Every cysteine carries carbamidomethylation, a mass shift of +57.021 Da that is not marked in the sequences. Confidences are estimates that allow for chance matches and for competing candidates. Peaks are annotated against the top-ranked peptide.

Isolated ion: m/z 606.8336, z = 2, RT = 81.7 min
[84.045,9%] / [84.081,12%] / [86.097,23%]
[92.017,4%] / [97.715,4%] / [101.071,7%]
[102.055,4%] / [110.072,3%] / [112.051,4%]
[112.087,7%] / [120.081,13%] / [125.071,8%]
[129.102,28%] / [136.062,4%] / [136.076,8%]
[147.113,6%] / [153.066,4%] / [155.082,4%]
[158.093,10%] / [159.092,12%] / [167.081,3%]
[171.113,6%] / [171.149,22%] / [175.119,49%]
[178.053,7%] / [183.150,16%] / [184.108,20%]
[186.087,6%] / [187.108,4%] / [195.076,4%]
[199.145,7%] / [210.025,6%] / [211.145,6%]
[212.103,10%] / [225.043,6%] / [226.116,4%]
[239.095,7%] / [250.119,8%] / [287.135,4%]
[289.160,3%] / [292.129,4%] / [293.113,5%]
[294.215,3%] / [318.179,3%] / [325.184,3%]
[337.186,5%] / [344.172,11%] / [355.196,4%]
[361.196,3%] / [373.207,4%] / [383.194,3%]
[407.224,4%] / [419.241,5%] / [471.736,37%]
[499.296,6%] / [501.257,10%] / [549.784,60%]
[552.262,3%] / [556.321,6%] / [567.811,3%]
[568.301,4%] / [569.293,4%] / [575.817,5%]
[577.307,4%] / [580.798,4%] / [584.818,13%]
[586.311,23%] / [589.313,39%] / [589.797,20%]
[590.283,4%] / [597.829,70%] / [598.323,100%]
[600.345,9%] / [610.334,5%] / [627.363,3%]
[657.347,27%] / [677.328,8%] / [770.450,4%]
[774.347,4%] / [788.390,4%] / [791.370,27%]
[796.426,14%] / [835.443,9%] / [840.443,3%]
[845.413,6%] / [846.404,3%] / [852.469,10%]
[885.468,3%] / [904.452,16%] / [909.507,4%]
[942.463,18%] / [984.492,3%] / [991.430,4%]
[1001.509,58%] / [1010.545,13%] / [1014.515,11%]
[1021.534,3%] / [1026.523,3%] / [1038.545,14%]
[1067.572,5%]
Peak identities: [(175.119, "y1"), (361.196, "y2"), (586.311, "y4"), (657.347, "y5"), (407.224, "y6++"), (186.087, "b2"), (287.135, "b3"), (556.321, "b5"), (627.363, "b6"), (852.469, "b8"), (1038.545, "b9"), (344.172, "y2-NH3"), (568.301, "y4-H2O"), (796.426, "y6-NH3"), (909.507, "y7-NH3"), (1010.545, "y8-NH3"), (1067.572, "y9-NH3"), (383.194, "b4-NH3"), (610.334, "b6-NH3"), (835.443, "b8-NH3"), (101.071, "a1"), (158.093, "a2"), (597.829, "precursor-H2O++"), (598.323, "precursor-NH3++"), (84.045, "imm Q-NH3"), (86.097, "imm L/I"), (112.087, "imm R-NH3"), (159.092, "imm W")]
Suggested sequence: QGTIRAPQWR [high]
Modified residues: none
Formula: C53H85N19O14
Calculated mass: 1211.6523 Da
Precursor error: +0.3 ppm
Bond coverage: 7 of 9
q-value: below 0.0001
Species: Staphylococcus aureus
Likely interfering peptide: NPPINEEMLR (2+), giving b2 212.103, y3 419.241, y5 677.328, y6 791.370, y7 904.452, y8 1001.509

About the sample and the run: Origin (species): Staphylococcus aureus. Sample conditions: material: cytoplasmic proteins; method: label-free nanoLC-MS/MS. Peptides were produced with trypsin as the protease.